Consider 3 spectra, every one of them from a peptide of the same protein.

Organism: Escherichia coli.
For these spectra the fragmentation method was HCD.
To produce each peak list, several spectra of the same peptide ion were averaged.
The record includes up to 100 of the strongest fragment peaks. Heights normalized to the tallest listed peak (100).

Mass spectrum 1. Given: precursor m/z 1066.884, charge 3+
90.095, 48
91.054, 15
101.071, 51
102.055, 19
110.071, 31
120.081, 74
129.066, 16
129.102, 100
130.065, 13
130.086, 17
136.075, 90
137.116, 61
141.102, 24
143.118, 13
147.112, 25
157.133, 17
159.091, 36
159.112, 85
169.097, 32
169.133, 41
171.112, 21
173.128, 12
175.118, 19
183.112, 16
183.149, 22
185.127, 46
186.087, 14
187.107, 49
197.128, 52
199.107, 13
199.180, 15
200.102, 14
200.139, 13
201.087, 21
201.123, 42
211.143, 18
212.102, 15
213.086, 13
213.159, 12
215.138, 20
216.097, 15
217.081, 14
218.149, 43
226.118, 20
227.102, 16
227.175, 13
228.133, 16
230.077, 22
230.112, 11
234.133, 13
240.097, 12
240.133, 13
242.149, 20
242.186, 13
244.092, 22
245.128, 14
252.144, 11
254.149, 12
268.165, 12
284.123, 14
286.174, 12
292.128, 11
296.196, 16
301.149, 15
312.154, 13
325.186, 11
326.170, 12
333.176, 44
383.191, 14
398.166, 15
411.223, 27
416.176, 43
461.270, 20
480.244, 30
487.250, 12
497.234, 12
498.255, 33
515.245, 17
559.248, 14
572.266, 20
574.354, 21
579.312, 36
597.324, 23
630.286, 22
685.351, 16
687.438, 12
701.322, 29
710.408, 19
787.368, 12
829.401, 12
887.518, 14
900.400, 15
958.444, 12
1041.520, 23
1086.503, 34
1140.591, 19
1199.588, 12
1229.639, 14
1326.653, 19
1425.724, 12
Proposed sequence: SVNDVKADEQILDIGDASAQELAEILKN[Deamidated]AK
Reliability: 99%
Fragment matches:
  101.071 immonium Q
  102.055 immonium E
  129.102 y1-H2O
  130.086 y1-NH3
  147.112 y1
  159.112 a2
  169.097 b2-H2O
  187.107 b2
  200.139 y2-H2O
  201.123 y2-NH3
  212.102 int ASA-H2O
  218.149 y2
  230.112 int ASA
  244.092 int GDA
  284.123 b3-NH3
  301.149 b3
  333.176 y3
  398.166 b4-H2O
  416.176 b4
  461.270 y4
  487.250 a5
  497.234 b5-H2O
  515.245 b5
  574.354 y5
  687.438 y6
  829.401 b8
  887.518 y8
  958.444 b9
  1086.503 b10
  1199.588 b11

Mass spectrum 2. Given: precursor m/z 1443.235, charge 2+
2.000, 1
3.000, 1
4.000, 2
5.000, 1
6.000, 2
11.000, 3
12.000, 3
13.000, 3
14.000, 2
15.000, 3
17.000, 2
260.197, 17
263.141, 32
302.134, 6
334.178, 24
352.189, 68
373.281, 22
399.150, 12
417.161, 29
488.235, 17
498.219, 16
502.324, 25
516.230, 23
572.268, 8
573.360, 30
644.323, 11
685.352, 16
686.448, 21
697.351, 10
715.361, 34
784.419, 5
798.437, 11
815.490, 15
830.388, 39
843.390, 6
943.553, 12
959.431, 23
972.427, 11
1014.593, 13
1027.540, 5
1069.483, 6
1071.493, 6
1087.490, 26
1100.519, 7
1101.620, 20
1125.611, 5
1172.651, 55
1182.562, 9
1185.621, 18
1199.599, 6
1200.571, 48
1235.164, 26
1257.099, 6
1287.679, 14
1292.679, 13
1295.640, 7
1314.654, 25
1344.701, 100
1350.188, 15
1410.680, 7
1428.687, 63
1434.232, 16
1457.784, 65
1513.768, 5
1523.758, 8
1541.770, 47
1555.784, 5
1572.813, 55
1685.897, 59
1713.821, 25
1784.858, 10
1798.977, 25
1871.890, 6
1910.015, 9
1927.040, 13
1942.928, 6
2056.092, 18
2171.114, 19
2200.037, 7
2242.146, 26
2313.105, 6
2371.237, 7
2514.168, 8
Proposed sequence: SVN[Deamidated]DVKADEQILDIGDASAQELAEILK
Reliability: 99%
Fragment matches:
  260.197 y2
  302.134 b3
  373.281 y3
  399.150 b4-H2O
  417.161 b4
  488.235 a5
  498.219 b5-H2O
  502.324 y4
  516.230 b5
  573.360 y5
  644.323 b6
  686.448 y6
  697.351 b7-H2O
  715.361 b7
  815.490 y7
  830.388 b8
  943.553 y8
  959.431 b9
  1014.593 y9
  1069.483 b10-H2O
  1087.490 b10
  1100.519 b21++
  1101.620 y10
  1172.651 y11
  1182.562 b11-H2O
  1185.621 y22++
  1200.571 b11
  1235.164 y23++
  1257.099 b24++
  1287.679 y12
  1292.679 y24++
  1295.640 b12-H2O
  1344.701 y13
  1350.188 y25++
  1410.680 b13-H2O
  1428.687 b13
  1434.232 precursor-H2O++
  1457.784 y14
  1513.768 a14
  1523.758 b14-H2O
  1541.770 b14
  1555.784 y15-NH3
  1572.813 y15
  1685.897 y16
  1713.821 b16
  1784.858 b17
  1798.977 y17
  1871.890 b18
  1910.015 y18-NH3
  1927.040 y18
  1942.928 b19
  2056.092 y19
  2171.114 y20
  2200.037 b21
  2242.146 y21
  2313.105 b22

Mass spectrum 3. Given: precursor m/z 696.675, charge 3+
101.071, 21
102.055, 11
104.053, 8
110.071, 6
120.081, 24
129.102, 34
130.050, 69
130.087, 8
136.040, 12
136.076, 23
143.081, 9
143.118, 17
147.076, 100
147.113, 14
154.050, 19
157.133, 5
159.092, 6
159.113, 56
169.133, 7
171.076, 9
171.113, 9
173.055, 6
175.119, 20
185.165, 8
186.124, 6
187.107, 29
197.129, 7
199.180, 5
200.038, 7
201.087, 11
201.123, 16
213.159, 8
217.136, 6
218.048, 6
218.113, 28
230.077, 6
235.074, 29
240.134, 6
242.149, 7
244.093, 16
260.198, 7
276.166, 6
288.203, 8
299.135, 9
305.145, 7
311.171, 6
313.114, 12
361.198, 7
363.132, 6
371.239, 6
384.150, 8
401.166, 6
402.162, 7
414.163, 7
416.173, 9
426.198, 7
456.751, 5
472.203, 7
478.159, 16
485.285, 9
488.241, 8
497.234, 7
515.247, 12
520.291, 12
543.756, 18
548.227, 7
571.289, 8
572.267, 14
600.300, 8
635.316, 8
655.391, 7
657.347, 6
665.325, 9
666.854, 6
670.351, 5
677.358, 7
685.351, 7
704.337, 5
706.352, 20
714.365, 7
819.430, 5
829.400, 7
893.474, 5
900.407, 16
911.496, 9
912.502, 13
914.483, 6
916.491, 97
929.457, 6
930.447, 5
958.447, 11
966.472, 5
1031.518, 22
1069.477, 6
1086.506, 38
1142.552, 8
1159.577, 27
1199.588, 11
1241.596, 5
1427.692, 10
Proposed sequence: SVNDVKADEQILDIGDASAQ
Reliability: 99%
Fragment matches:
  101.071 immonium Q
  102.055 immonium E
  130.050 y1-NH3
  147.076 y1
  159.113 a2
  187.107 b2
  201.087 y2-NH3
  218.113 y2
  244.093 int GDA
  305.145 y3
  401.166 int DIGD
  416.173 b4
  497.234 b5-H2O
  515.247 b5
  543.756 b10++
  548.227 y6
  600.300 b11++
  829.400 b8
  930.447 a9
  958.447 b9
  1069.477 b10-NH3
  1086.506 b10
  1199.588 b11
  1241.596 y12-H2O
  1427.692 b13

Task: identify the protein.
Phosphoglycerate kinase (pgk, P0A799).

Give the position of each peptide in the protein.
SVNDVKADEQILDIGDASAQ (273-292), SVNDVKADEQILDIGDASAQELAEILK (273-299), SVNDVKADEQILDIGDASAQELAEILKNAK (273-302).

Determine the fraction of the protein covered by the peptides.
30 of 387 residues; coverage 8%.